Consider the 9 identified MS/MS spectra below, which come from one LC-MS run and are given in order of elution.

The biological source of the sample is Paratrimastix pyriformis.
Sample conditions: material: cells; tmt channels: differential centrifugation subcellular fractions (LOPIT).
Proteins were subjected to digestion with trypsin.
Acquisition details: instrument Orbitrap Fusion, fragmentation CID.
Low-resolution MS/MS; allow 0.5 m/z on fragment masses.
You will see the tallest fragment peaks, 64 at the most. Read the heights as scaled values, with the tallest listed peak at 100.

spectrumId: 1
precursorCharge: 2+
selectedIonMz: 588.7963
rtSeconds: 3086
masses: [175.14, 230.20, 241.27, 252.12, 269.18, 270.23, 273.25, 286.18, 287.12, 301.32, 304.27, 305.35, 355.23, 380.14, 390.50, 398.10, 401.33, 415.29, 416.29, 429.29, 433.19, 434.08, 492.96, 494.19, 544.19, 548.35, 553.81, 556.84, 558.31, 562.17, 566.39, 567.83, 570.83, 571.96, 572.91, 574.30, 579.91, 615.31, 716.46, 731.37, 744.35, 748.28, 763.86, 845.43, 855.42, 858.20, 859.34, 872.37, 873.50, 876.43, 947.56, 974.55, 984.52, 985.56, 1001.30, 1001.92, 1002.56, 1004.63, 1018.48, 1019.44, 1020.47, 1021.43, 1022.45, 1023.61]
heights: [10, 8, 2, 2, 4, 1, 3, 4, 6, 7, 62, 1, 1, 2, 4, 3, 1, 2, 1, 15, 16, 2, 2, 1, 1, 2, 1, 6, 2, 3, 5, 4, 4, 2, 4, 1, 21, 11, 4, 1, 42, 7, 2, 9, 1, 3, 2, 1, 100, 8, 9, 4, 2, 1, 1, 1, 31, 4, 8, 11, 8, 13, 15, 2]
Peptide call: [+229.1629]-AQWEEER (confidence 0.99)
Modified residues: a TMT 6/10/11-plex tag on the N-terminus
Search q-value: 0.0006
Protein's organism: Paratrimastix pyriformis
Assignments: 175.14: y1 +R, 304.27: y2 +E, 433.19: y3 +E, 562.17: y4 +E, 748.28: y5 +W, 876.43: y6 +Q, 301.32: b1 +[+229.1629]-A, 429.29: b2 +Q, 615.31: b3 +W, 744.35: b4 +E, 873.50: b5 +E, 1002.56: b6 +E, 286.18: y2-H2O, 287.12: y2-NH3, 273.25: a1, 716.46: a4, 845.43: a5, 974.55: a6, 579.91: precursor-H2O++, 434.08: y3 isotope

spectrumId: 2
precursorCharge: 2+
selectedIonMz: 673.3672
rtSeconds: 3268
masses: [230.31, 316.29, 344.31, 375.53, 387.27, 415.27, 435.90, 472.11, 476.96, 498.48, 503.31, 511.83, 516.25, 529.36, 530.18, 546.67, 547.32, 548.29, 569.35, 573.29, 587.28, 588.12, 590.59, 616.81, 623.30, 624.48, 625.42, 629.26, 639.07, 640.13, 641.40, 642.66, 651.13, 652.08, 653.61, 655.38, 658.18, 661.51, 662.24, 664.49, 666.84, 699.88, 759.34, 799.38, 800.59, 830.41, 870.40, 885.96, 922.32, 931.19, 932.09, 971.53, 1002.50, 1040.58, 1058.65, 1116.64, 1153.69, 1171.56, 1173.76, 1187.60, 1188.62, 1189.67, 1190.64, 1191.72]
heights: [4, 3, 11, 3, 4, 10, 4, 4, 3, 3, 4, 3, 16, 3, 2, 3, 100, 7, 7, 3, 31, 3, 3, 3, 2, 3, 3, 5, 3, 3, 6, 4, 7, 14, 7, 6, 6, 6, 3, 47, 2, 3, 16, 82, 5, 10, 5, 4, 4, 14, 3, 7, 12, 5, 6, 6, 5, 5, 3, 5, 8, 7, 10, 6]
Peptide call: [+229.1629]-NATAPDATSIR (confidence 0.99)
Modified residues: a TMT 6/10/11-plex tag on the N-terminus
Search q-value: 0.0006
Protein's organism: Paratrimastix pyriformis
Assignments: 547.32: y5, 662.24: y6 +D, 759.34: y7 +P, 830.41: y8 +A, 1002.50: y10 +AT, 344.31: b1 +[+229.1629]-N, 415.27: b2 +A, 516.25: b3 +T, 587.28: b4 +A, 799.38: b6 +PD, 870.40: b7 +A, 971.53: b8 +T, 1058.65: b9 +S, 1171.56: b10 +I, 529.36: y5-H2O, 569.35: b4-H2O, 1040.58: b9-H2O, 316.29: a1, 387.27: a2, 664.49: precursor-H2O++, 548.29: y5 isotope, 588.12: b4 isotope

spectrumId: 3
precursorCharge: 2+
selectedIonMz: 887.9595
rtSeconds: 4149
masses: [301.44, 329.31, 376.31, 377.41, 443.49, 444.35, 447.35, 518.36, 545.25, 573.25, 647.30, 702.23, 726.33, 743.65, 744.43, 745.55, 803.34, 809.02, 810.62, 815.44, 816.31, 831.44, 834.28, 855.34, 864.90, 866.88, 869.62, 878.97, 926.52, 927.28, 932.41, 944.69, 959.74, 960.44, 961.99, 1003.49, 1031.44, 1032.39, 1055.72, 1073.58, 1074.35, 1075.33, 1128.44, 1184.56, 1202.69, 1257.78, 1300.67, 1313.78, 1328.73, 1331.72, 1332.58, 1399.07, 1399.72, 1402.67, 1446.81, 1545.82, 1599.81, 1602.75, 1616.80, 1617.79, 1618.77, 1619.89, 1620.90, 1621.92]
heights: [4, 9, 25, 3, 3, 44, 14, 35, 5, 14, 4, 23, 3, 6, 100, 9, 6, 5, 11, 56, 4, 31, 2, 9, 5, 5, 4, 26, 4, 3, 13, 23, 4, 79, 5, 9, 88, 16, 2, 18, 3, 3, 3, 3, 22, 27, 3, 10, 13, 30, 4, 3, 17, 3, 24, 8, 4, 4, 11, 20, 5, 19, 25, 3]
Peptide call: [+229.1629]-VDEEEEAPEAAK[+229.1629] (confidence 0.99)
Modified residues: a TMT 6/10/11-plex tag on the N-terminus and a TMT 6/10/11-plex tag on K12
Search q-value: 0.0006
Protein's organism: Paratrimastix pyriformis
Assignments: 376.31: y1 +K[+229.1629], 447.35: y2 +A, 518.36: y3 +A, 647.30: y4 +E, 744.43: y5 +P, 815.44: y6 +A, 944.69: y7 +E, 1073.58: y8 +E, 1202.69: y9 +E, 1331.72: y10 +E, 1446.81: y11 +D, 329.31: b1 +[+229.1629]-V, 444.35: b2 +D, 573.25: b3 +E, 702.23: b4 +E, 831.44: b5 +E, 960.44: b6 +E, 1031.44: b7 +A, 1128.44: b8 +P, 1257.78: b9 +E, 1328.73: b10 +A, 1399.72: b11 +A, 726.33: y5-H2O, 926.52: y7-H2O, 1055.72: y8-H2O, 1184.56: y9-H2O, 1313.78: y10-H2O, 301.44: a1, 545.25: a3, 803.34: a5, 932.41: a6, 1003.49: a7, 1300.67: a10, 878.97: precursor-H2O++, 377.41: y1 isotope, 745.55: y5 isotope, 816.31: y6 isotope, 1032.39: b7 isotope, 1332.58: y10 isotope

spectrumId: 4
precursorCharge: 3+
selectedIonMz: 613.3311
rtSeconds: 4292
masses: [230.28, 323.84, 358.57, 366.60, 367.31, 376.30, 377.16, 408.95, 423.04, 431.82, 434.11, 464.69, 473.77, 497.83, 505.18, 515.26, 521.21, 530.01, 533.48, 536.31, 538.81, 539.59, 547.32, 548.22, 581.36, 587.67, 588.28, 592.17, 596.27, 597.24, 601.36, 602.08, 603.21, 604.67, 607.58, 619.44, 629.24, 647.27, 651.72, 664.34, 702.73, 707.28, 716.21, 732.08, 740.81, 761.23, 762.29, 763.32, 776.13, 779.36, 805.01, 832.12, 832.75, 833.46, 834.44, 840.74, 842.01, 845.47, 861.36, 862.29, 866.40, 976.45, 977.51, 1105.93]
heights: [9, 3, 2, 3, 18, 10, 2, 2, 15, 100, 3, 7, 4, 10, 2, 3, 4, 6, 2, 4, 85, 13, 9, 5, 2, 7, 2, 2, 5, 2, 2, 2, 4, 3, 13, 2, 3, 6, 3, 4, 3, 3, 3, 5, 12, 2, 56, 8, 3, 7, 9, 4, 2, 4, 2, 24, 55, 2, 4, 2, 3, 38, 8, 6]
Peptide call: [+229.1629]-GFNVDVDESNRK[+229.1629] (confidence 0.99)
Modified residues: a TMT 6/10/11-plex tag on the N-terminus and a TMT 6/10/11-plex tag on K12
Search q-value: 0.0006
Protein's organism: Paratrimastix pyriformis
Assignments: 376.30: y1 +K[+229.1629], 367.31: y4++ +SNR, 538.81: y7++ +VDE, 596.27: y8++ +D, 434.11: b2 +[+229.1629]-GF, 647.27: b4 +NV, 762.29: b5 +D, 861.36: b6 +V, 976.45: b7 +D, 732.08: b11++, 845.47: y5-NH3, 607.58: precursor-H2O+++, 377.16: y1 isotope, 763.32: b5 isotope, 862.29: b6 isotope

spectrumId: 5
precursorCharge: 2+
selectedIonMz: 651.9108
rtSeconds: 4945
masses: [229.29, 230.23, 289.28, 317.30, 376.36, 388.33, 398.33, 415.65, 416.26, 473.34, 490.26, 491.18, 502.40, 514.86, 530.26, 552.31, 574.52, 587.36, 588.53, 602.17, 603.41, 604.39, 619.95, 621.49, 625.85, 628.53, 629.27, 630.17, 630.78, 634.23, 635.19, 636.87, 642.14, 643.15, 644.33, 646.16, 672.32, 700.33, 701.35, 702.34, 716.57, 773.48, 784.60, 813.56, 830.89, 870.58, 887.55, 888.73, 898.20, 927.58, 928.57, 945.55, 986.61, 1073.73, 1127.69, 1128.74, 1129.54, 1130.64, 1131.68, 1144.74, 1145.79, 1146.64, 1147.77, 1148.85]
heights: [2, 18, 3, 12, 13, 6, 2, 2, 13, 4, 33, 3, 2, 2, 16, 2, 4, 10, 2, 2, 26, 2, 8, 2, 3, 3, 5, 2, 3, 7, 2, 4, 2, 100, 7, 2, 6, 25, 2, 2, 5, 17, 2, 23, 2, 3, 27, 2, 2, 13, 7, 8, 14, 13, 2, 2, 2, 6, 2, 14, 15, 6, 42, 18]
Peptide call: [+229.1629]-SVNGLINK[+229.1629] (confidence 0.99)
Modified residues: a TMT 6/10/11-plex tag on the N-terminus and a TMT 6/10/11-plex tag on K8
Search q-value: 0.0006
Protein's organism: Paratrimastix pyriformis
Assignments: 376.36: y1 +K[+229.1629], 490.26: y2 +N, 603.41: y3 +I, 716.57: y4 +L, 773.48: y5 +G, 887.55: y6 +N, 986.61: y7 +V, 317.30: b1 +[+229.1629]-S, 416.26: b2 +V, 530.26: b3 +N, 587.36: b4 +G, 700.33: b5 +L, 813.56: b6 +I, 927.58: b7 +N, 473.34: y2-NH3, 870.58: y6-NH3, 398.33: b2-H2O, 289.28: a1, 388.33: a2, 502.40: a3, 643.15: precursor-H2O++, 491.18: y2 isotope, 588.53: b4 isotope, 604.39: y3 isotope, 701.35: b5 isotope, 888.73: y6 isotope, 928.57: b7 isotope

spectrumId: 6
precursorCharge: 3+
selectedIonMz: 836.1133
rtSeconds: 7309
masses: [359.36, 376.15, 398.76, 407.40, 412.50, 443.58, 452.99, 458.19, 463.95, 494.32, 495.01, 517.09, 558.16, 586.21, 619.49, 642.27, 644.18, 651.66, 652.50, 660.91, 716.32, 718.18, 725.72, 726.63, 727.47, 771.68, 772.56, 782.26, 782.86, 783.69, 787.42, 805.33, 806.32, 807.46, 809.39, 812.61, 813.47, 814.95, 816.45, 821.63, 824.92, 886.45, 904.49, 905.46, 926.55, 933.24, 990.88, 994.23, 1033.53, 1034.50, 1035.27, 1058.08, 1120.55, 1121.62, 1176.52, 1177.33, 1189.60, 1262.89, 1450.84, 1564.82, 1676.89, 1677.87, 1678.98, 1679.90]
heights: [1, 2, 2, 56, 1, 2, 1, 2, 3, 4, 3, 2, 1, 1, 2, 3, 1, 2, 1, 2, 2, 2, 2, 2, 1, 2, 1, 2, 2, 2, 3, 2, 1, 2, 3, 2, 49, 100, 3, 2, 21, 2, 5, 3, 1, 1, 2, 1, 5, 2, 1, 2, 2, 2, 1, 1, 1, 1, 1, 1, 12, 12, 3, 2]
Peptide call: [+229.1629]-LLADEM[+15.9949]NLVC[+57.0215]DFNPK[+229.1629]PR (confidence 0.90)
Modified residues: a TMT 6/10/11-plex tag on the N-terminus, oxidation on M6, carbamidomethylation on C10 and a TMT 6/10/11-plex tag on K15
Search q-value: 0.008
Protein's organism: Paratrimastix pyriformis
Assignments: 494.32: y6++, 660.91: y14+++, 642.27: b4, 824.92: b12-H2O++

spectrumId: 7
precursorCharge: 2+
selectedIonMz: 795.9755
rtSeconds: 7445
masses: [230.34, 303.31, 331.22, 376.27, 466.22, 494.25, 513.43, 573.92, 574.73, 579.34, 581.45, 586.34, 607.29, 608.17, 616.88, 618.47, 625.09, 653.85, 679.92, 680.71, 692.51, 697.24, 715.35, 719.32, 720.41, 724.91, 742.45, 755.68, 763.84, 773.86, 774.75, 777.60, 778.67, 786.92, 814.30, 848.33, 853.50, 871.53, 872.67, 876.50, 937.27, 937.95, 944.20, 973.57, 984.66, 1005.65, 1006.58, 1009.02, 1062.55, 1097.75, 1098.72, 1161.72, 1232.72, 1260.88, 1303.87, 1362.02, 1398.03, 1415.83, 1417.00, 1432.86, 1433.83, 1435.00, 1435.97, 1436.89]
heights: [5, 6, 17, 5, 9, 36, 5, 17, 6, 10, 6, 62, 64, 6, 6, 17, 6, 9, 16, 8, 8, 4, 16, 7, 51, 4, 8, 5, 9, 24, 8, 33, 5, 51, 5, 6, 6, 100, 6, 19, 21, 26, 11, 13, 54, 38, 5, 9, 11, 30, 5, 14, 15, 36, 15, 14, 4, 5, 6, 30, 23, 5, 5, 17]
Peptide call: [+229.1629]-TYLIGVEGVAALR (confidence 0.99)
Modified residues: a TMT 6/10/11-plex tag on the N-terminus
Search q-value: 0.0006
Protein's organism: Paratrimastix pyriformis
Assignments: 586.34: y6, 715.35: y7 +E, 814.30: y8 +V, 871.53: y9 +G, 984.66: y10 +I, 1097.75: y11 +L, 1260.88: y12 +Y, 331.22: b1 +[+229.1629]-T, 494.25: b2 +Y, 607.29: b3 +L, 720.41: b4 +I, 777.60: b5 +G, 876.50: b6 +V, 1005.65: b7 +E, 1062.55: b8 +G, 1161.72: b9 +V, 1232.72: b10 +A, 1303.87: b11 +A, 1417.00: b12 +L, 853.50: y9-H2O, 303.31: a1, 466.22: a2, 579.34: a3, 692.51: a4, 786.92: precursor-H2O++, 608.17: b3 isotope, 778.67: b5 isotope, 872.67: y9 isotope, 1006.58: b7 isotope, 1098.72: y11 isotope

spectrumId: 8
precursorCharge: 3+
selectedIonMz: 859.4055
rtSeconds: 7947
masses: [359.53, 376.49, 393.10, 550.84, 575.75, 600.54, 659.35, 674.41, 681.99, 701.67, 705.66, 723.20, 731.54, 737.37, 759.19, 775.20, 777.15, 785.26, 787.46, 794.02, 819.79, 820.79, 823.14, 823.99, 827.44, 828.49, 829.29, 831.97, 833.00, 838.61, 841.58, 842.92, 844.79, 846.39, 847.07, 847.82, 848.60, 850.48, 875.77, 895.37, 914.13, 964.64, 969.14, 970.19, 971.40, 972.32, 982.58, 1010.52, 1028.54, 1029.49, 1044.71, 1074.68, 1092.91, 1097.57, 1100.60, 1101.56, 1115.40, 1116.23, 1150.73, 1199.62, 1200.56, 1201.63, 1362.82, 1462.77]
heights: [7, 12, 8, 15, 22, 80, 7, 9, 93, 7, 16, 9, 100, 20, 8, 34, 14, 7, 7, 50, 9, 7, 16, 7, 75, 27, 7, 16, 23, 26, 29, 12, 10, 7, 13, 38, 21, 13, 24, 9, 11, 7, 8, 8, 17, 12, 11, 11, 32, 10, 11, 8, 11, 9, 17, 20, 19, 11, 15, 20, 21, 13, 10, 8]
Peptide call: [+229.1629]-VNTDYFMVYVSGGSPSSYAM[+15.9949]R (confidence 0.99)
Modified residues: a TMT 6/10/11-plex tag on the N-terminus and oxidation on M20
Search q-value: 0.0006
Protein's organism: Paratrimastix pyriformis
Assignments: 393.10: y3 +AM[+15.9949]R, 827.44: y7, 971.40: y9 +GS, 1028.54: y10 +G, 659.35: b4, 1100.60: b7 +YFM, 550.84: b7++, 1199.62: b8 +V, 600.54: b8++, 1362.82: b9 +Y, 681.99: b9++, 731.54: b10++ +V, 775.20: b11++ +S, 831.97: b13++ +GG, 875.77: b14++ +S, 823.14: b13-H2O++, 1115.40: y11 or y20-H2O++, 828.49: y7 isotope, 972.32: y9 isotope, 1029.49: y10 isotope

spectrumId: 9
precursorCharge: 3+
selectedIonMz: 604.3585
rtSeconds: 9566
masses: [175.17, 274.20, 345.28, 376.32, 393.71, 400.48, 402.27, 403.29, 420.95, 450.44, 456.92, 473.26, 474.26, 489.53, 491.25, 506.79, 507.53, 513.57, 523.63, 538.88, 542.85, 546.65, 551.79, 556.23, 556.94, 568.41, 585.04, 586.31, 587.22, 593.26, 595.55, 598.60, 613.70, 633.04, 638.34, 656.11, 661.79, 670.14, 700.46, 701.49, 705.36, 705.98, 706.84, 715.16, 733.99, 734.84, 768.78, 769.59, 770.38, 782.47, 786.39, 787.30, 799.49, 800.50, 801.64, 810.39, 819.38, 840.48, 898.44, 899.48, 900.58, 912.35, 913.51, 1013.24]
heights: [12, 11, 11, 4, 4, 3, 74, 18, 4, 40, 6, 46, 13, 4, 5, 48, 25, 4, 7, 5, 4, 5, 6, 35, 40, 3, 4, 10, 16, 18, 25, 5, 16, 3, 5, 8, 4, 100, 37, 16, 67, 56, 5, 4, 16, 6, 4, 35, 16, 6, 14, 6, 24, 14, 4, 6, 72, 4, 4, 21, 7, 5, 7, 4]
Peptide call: [+229.1629]-GIDAEALLVNIAGAVR (confidence 0.99)
Modified residues: a TMT 6/10/11-plex tag on the N-terminus
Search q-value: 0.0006
Protein's organism: Paratrimastix pyriformis
Assignments: 175.17: y1 +R, 274.20: y2 +V, 345.28: y3 +A, 402.27: y4 +G, 473.26: y5 +A, 700.46: y7 +NI, 799.49: y8 +V, 456.92: y9++ +L, 786.39: b6, 899.48: b7 +L, 450.44: b7++, 506.79: b8++ +L, 556.23: b9++ +V, 670.14: b11++ +NI, 705.36: b12++ +A, 733.99: b13++ +G, 769.59: b14++ +A, 819.38: b15++ +V, 782.47: y8-NH3, 586.31: y6 or b4, 613.70: y12++ or b10++, 403.29: y4 isotope, 474.26: y5 isotope, 701.49: y7 isotope, 787.30: b6 isotope, 800.50: y8 isotope, 900.58: b7 isotope